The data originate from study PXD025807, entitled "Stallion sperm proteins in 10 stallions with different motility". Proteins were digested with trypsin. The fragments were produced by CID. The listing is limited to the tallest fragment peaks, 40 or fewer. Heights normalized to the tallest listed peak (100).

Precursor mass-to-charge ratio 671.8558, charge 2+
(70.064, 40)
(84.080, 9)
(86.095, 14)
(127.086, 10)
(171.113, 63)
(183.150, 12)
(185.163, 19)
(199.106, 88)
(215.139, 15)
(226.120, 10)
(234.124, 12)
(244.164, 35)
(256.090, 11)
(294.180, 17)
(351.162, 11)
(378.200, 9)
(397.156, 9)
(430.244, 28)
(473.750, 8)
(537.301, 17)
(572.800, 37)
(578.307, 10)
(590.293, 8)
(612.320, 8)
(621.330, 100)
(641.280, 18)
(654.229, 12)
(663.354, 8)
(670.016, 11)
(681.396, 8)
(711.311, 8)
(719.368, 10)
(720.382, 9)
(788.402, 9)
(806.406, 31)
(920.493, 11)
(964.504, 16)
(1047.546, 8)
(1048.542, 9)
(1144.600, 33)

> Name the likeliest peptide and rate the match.
TPPQISPAATMTK - 0.99

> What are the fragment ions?
70.06	Imm-P
84.08	Imm-K-NH3
86.10	Imm-L/I
171.11	a_2
199.11	b_2
226.12	PQ internal
537.30	b_5
572.80	y_11++
612.32	y_12-H2O++
621.33	y_12++
719.37	y_7
788.40	y_8-H2O
806.41	y_8
964.50	b_10
1047.55	y_10
1048.54	y_10 13C
1144.60	y_11

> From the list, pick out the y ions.
y7, y8, y10, y11 and y12.

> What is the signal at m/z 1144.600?
The identity of the m/z 1144.600 peak is y_11: the last 11 residues (PQISPAATMTK), charge 1+.

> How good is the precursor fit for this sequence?
Expected m/z 671.8554; deviation +0.6 ppm.